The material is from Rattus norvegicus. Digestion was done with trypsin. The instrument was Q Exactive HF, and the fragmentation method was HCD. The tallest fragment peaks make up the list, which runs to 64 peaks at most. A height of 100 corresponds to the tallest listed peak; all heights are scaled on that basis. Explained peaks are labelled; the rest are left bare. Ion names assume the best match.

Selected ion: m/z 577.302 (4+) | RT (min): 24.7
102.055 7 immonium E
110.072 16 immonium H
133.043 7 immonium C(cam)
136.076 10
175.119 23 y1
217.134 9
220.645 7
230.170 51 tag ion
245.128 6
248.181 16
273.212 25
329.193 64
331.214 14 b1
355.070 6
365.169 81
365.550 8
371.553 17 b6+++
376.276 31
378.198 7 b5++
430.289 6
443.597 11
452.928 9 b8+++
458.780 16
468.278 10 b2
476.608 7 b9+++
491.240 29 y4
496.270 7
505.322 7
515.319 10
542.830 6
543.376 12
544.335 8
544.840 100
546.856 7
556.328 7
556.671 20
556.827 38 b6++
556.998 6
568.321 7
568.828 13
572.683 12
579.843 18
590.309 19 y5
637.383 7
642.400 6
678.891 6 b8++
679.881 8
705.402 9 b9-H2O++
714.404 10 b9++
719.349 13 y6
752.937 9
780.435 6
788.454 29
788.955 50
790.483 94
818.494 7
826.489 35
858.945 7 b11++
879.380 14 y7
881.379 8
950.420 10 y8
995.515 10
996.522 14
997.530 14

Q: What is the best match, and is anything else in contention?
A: (+229.16)-THTGEK(+229.16)PFAC(+57.02)EVC(+57.02)GVR 0.99

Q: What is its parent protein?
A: Zinc finger and BTB domain-containing protein 7B (Zbtb7b, D4A579), residues 371 to 386.